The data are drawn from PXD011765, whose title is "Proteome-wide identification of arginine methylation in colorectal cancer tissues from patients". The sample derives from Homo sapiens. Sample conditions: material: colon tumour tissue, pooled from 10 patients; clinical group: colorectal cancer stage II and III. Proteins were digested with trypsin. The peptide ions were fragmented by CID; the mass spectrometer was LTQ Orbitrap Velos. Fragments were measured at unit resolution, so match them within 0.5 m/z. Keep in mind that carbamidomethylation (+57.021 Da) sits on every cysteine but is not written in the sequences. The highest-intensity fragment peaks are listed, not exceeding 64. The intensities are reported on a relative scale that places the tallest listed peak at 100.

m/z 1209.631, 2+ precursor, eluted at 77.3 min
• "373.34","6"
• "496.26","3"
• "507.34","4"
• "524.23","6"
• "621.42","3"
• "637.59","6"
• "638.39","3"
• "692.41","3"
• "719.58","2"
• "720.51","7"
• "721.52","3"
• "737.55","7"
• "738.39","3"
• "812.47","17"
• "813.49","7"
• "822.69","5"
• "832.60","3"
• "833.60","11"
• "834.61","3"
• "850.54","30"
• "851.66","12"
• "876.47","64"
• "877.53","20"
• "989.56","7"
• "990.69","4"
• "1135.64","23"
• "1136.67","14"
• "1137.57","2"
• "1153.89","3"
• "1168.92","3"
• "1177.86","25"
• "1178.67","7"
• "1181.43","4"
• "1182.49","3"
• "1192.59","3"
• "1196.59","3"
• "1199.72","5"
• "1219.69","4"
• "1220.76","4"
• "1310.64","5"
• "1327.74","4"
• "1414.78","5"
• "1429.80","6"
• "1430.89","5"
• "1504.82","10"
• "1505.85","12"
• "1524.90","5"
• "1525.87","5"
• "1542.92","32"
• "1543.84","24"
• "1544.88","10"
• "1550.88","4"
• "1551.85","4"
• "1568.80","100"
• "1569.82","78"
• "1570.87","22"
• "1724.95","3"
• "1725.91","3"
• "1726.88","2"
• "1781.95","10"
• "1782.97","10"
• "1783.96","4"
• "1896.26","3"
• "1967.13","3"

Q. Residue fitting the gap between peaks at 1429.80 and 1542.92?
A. Delta = 113.12; match: leucine or isoleucine (L/I) (residue mass 113.08).

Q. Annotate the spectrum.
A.
  373.34 y3+
  496.26 a5+
  507.34 b5-NH3+
  524.23 b5+
  692.41 y6+
  822.69 a9+
  832.60 b9-H2O+
  833.60 b9-NH3+
  850.54 b9+
  851.66 b9+ 13C
  876.47 y8+
  877.53 y8+ 13C
  989.56 y9+
  990.69 y9+ 13C
  1199.72 y11+
  1219.69 b13+
  1220.76 b13+ 13C
  1310.64 y12-NH3+
  1327.74 y12+
  1414.78 y13+
  1429.80 b15+
  1430.89 b15+ 13C
  1524.90 b16-H2O+
  1525.87 b16-NH3+
  1542.92 b16+
  1543.84 b16+ 13C
  1550.88 y15-H2O+
  1568.80 y15+
  1569.82 y15+ 13C
  1724.95 y17+
  1725.91 y17+ 13C
  1781.95 y18+
  1782.97 y18+ 13C

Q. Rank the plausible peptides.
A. IPNQALGGVPGSQPLLPSGM[Oxidation]DPTR (prob. 99%)

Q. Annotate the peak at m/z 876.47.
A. Ion y8+ is the peak at m/z 876.47: the last 8 residues (PSGMDPTR), charge 1+.

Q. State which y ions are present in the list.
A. y3, y6, y8, y9, y11, y12, y13, y15, y17 and y18.